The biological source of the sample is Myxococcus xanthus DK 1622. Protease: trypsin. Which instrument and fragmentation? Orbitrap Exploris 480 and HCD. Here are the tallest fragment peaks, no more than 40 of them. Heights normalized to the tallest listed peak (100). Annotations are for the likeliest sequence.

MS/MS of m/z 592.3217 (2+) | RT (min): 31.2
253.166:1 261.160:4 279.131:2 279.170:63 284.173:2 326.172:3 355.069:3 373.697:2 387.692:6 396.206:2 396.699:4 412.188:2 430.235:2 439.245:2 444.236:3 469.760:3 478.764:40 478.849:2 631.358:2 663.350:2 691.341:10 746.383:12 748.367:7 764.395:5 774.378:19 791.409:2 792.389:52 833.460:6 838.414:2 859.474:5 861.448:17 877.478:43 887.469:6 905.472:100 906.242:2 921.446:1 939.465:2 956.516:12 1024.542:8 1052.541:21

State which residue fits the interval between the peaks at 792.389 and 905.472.
The gap comes to 113.083. The residue that fits is leucine or isoleucine (L/I), residue mass 113.084.

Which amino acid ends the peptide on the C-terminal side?
Leucine or isoleucine (L/I).

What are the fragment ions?
y2 +FL 279.170, b5 691.341, b6 +T 792.389, b6^2 396.699, b7 +I 905.472, b8 +F 1052.541, y2-H2O 261.160, b2-NH3 253.166, b6-H2O 774.378, b6-H2O^2 387.692, b7-H2O 887.469, b7-H2O^2 444.236, a5 663.350, a6 764.395, a7 877.478, a8 1024.542

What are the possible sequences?
LREYETIFL, firm, 98%

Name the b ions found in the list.
b5, b6, b7 and b8.

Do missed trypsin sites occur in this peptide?
The missed-cleavage count is 1, with no cut after R2.